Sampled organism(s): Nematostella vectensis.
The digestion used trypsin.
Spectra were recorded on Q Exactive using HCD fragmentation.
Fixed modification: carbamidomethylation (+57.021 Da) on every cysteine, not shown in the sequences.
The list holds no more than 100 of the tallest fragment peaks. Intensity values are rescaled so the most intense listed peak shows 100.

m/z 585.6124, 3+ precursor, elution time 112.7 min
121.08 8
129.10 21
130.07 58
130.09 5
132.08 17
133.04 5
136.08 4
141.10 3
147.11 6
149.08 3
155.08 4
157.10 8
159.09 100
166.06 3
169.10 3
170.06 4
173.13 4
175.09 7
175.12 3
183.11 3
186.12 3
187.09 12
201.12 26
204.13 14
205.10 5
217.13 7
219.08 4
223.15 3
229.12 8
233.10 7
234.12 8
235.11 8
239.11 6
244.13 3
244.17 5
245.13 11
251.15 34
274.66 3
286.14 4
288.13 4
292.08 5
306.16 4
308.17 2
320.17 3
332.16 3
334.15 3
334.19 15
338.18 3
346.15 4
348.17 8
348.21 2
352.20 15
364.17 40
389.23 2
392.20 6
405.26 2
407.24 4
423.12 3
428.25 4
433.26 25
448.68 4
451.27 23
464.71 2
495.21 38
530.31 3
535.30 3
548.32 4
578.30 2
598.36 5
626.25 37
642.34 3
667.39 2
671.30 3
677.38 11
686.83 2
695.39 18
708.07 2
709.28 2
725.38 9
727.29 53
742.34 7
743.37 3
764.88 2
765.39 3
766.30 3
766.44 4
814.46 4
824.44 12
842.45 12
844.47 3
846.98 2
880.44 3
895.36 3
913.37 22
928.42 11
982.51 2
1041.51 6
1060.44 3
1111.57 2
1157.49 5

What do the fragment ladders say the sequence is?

Precursor m/z 585.6124, charge 3+, neutral mass 1753.815 Da.

The y series is read from the C-terminus and starts from water plus a proton (19.018):
y1 147.11: +128.09 = K
y2 204.13: +57.02 = G
y3 364.17: +160.04 = C(+57.02)
y4 495.21: +131.04 = M
y5 626.25: +131.04 = M
y6 727.29: +101.04 = T
y7 913.37: +186.08 = W
y8 1060.44: +147.07 = F
Remaining mass between the last y ion and MH+: 694.38 = an unresolved gap

b series, read from the N-terminus, starting from a proton (1.007):
b2 251.15: +250.14 = a gap that could be H + L/I
b3 352.20: +101.05 = T
b4 451.27: +99.07 = V
b5 548.32: +97.05 = P
b6 695.39: +147.07 = F
b7 842.45: +147.06 = F

Sequence with mass gaps: [gap 250.14]TVPFFWTMMCGK.

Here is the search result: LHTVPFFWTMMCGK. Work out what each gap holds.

Gap 250.14 -> LH (250.143)
The peptide's calculated mass is 1753.814 Da.

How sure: 99%
Matched peaks:
159.09,immonium W
727.29,y6
364.17,y3
495.21,y4
626.25,y5
251.15,b2
201.12,internal TV
433.26,b4-H2O
451.27,b4
913.37,y7
129.10,y1-H2O
695.39,b6
334.19,b3-H2O
352.20,b3
204.13,y2
824.44,b7-H2O
842.45,b7
245.13,internal PF
677.38,b6-H2O
217.13,b4-H2O++
233.10,internal TM
392.20,internal PFF
147.11,y1
239.11,internal HT
292.08,internal MC
205.10,internal TM-CO
130.09,y1-NH3
133.04,immonium C(cam)
346.15,y3-H2O
814.46,a7
306.16,internal FW-CO
548.32,b5
448.68,y7-NH3++
173.13,internal TV-CO
288.13,internal WT
895.36,y7-H2O
423.12,internal MMC
530.31,b5-H2O
274.66,b5++
223.15,a2
183.11,internal TV-H2O
334.15,internal FW
338.18,internal HTV
320.17,internal HTV-H2O
1060.44,y8
186.12,y2-H2O
709.28,y6-H2O
1111.57,b9-H2O
667.39,a6